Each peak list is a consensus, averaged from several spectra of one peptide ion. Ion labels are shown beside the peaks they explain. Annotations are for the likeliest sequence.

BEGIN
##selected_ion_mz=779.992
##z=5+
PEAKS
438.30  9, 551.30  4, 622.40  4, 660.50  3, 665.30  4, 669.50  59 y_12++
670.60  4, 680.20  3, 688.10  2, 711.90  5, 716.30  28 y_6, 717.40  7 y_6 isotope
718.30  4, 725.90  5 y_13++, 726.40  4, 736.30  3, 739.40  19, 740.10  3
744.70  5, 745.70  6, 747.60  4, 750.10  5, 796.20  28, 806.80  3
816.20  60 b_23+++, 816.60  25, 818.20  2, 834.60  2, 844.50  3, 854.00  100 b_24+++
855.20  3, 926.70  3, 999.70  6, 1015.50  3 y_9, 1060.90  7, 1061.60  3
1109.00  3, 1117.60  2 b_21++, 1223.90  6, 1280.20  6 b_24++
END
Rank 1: M[+15.9949]VM[+15.9949]HVISEHVENAGVHSGDATLVLPPQDLAPTTIER
ID confidence: highly likely
Formula: C167H271N47O56S2
Theoretical neutral mass: 3894.9244 Da
Matched intensity: 60%
Protein match: Multifunctional protein ura1 (ura1, Q09794)
Residues: 1227-1262
Taxon: Schizosaccharomyces pombe

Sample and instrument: Sample organism: Schizosaccharomyces pombe. Fragmented using CID. Low-resolution MS/MS; allow 0.5 m/z on fragment masses.